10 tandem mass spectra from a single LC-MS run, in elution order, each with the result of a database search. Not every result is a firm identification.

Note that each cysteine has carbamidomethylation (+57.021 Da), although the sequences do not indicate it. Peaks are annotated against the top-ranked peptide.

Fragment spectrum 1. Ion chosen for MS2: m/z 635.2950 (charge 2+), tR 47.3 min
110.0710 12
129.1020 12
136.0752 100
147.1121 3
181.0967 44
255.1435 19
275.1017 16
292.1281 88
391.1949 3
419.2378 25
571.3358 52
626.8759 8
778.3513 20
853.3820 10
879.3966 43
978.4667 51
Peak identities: 129.1020 = y1-H2O, 136.0752 = Y immonium, 147.1121 = y1, 275.1017 = b2-NH3, 292.1281 = b2, 391.1949 = b3, 778.3513 = y8, 879.3966 = y9, 978.4667 = y10
Leading candidate: YQVTGNGGSMQK
How sure: 90%
Formula: C52H84N16O19S

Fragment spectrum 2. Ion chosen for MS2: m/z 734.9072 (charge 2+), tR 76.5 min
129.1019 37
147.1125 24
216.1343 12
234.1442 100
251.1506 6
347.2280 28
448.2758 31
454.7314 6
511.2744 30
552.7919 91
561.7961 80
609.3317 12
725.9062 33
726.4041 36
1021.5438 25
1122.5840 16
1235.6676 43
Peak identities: 129.1019 = y1-H2O, 147.1125 = y1, 216.1343 = y2-H2O, 234.1442 = y2, 251.1506 = b2, 347.2280 = y3, 448.2758 = y4, 454.7314 = b8++, 511.2744 = b9++, 552.7919 = b10-H2O++, 561.7961 = b10++, 609.3317 = b11-H2O++, 725.9062 = precursor-H2O++, 726.4041 = precursor-H2O++ M+1, 1021.5438 = b9, 1122.5840 = b10, 1235.6676 = b11
Leading candidate: LHGRDEVTLTLSK
How sure: 99%
Formula: C63H109N19O21

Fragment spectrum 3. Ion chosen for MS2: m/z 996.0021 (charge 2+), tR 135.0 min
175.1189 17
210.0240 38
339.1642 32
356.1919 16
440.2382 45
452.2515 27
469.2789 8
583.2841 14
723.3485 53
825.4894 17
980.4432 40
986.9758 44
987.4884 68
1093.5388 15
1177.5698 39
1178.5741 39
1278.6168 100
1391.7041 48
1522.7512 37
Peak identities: 175.1189 = y1, 339.1642 = b3-NH3, 356.1919 = b3, 440.2382 = y3, 452.2515 = b4-NH3, 469.2789 = b4, 583.2841 = b5-NH3, 723.3485 = y6, 980.4432 = y8, 987.4884 = precursor-NH3++, 1093.5388 = y9, 1278.6168 = y11, 1391.7041 = y12, 1522.7512 = y13
Leading candidate: QVQLMLGQIEQPADHQR
How sure: 90%
Formula: C84H139N27O27S

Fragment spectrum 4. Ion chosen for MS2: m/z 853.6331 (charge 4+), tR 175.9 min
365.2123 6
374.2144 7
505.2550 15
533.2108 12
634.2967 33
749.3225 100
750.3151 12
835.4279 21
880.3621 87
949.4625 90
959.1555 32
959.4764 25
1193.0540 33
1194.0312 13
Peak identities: 374.2144 = y3, 505.2550 = y4, 634.2967 = y5, 880.3621 = y7, 949.4625 = b19++, 1193.0540 = b24++
Leading candidate: VAGQDDYKGCLILAHGAGAPMDSGFMDEMAQR
How sure: 60%

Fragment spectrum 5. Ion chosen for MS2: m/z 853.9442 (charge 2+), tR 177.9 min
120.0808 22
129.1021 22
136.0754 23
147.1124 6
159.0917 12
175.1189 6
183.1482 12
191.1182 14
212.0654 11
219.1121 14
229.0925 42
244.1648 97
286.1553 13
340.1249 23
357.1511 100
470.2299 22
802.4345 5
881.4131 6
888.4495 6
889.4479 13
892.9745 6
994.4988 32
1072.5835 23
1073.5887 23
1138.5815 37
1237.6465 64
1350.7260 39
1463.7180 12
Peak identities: 129.1021 = y1-H2O, 147.1124 = y1, 159.0917 = W immonium, 212.0654 = b2-NH3, 229.0925 = b2, 244.1648 = y2, 340.1249 = b3-NH3, 357.1511 = b3, 470.2299 = b4, 1138.5815 = y9, 1237.6465 = y10, 1350.7260 = y11, 1463.7180 = b12
Leading candidate: NNQIVDETWHLLPK
How sure: 65%
Competing matches: NNQLVDETWHLLPK (25%)

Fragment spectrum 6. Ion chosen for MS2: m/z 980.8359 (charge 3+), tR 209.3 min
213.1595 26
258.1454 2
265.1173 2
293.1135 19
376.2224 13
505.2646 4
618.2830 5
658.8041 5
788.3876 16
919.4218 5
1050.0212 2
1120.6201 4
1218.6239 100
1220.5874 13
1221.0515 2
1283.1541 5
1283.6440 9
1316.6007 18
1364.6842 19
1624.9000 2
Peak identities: 213.1595 = b2, 265.1173 = int YE-CO, 293.1135 = int YE, 376.2224 = b3, 505.2646 = b4, 618.2830 = y6, 658.8041 = y12++, 788.3876 = y8, 919.4218 = y9, 1218.6239 = y24++, 1283.6440 = b25++, 1316.6007 = y12, 1624.9000 = b16
Leading candidate: LVYEPGALGRPGLVMAPNWMGIGEGAER
How sure: 90%
Formula: C131H206N36O37S2

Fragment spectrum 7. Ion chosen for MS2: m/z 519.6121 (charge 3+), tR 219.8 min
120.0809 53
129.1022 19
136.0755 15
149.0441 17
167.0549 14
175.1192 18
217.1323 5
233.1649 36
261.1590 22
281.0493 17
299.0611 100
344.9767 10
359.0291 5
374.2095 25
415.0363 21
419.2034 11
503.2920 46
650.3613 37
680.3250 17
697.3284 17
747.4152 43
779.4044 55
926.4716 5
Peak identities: 120.0809 = F immonium, 175.1192 = y1, 374.2095 = y7++, 503.2920 = y5, 650.3613 = y6, 697.3284 = b6, 747.4152 = y7
Leading candidate: NPGLWELPFGVTAR
How sure: 90%
Formula: C73H109N19O19

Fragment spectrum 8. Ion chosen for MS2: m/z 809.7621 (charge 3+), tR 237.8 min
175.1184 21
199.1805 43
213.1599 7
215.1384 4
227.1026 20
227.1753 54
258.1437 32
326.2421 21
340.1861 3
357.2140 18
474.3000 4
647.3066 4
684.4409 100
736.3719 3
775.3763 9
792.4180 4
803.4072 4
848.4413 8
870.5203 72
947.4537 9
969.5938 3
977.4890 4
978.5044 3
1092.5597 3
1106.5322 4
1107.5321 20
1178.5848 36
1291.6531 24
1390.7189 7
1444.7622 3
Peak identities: 175.1184 = y1, 213.1599 = int VL, 215.1384 = int LT, 258.1437 = b3, 357.2140 = b4, 474.3000 = y4, 684.4409 = y6, 870.5203 = y7, 969.5938 = y8, 1444.7622 = y13
Leading candidate: SAVVLGDVEIGEDSSVWPLTVVR
How sure: 90%
Formula: C108H175N27O36

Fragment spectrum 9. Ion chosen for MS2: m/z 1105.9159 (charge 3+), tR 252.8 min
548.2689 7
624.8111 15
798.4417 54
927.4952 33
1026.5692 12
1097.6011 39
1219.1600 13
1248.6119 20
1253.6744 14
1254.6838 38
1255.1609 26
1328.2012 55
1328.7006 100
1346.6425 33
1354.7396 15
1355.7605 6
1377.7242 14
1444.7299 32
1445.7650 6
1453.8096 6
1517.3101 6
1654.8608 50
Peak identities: 798.4417 = y7, 927.4952 = y8, 1026.5692 = y9, 1097.6011 = y10, 1219.1600 = y23++, 1253.6744 = y12, 1254.6838 = y24++, 1328.2012 = y25++, 1328.7006 = y25++ M+1, 1346.6425 = b12-H2O, 1354.7396 = y13, 1377.7242 = y26++, 1445.7650 = b13-H2O, 1453.8096 = y14
Leading candidate: LGIDYVFANELEVVDGKVTGVAVEPIVDAQR
How sure: 90%
Formula: C149H239N37O48

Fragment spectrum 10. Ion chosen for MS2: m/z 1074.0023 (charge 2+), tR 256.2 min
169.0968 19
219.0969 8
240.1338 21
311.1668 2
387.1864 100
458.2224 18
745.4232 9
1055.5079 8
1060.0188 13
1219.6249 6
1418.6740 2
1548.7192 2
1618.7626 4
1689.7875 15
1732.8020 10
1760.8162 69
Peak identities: 169.0968 = int AP, 219.0969 = y2, 240.1338 = int AAP, 387.1864 = y4, 458.2224 = y5, 1055.5079 = b11, 1418.6740 = b14, 1618.7626 = b16, 1689.7875 = b17, 1760.8162 = b18
Leading candidate: GRNNVAGGTEVYAEEAAAPAAE
How sure: 90%
Formula: C89H139N27O35

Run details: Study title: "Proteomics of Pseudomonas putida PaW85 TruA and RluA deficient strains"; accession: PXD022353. The analysed material came from Pseudomonas putida KT2440. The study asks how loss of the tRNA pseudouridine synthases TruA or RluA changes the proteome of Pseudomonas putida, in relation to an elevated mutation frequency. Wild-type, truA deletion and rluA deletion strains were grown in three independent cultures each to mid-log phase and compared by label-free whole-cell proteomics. Sample details: strain: PaW85 (KT2440 isogenic); material: whole cells; genotype: rluA deletion; medium: M9 glucose + casamino acids; time: mid-log phase. Enzyme used for proteolysis: trypsin. Spectra from LTQ Orbitrap XL.